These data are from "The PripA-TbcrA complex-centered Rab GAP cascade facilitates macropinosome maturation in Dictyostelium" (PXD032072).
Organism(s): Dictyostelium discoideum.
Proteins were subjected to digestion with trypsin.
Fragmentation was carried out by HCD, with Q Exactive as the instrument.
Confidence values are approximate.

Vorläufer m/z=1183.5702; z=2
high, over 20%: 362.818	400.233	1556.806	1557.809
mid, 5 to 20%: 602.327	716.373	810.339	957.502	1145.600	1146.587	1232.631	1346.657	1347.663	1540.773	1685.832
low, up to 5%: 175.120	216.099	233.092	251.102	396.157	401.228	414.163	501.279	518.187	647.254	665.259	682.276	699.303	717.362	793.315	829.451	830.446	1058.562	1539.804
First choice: YSESSQQPLNSSTGAINTTPQR - firm
Precursor mass error: +4.8 ppm | Matched intensity: 78% | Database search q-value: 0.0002 | From protein: PH domain-containing protein DDB_G0275795 (DDB_G0275795, Q1ZXL0) | Residues whose order the peaks leave open: Y1-S2, E3-Q6, P8-L9, G14-A15, P20-Q21
Fragment annotation: 175.120 is y1, 216.099 is SQ internal, 233.092 is b2-H2O, 251.102 is b2, 400.233 is y3, 501.279 is y4, 602.327 is y5, 682.276 is b6, 716.373 is y6, 793.315 is b7-NH3, 810.339 is b7, 829.451 is y7, 957.502 is y9, 1058.562 is y10, 1145.600 is y11, 1232.631 is y12, 1346.657 is y13, 1347.663 is y13 iso1, 1539.804 is y15-NH3, 1556.806 is y15, 1557.809 is y15 iso1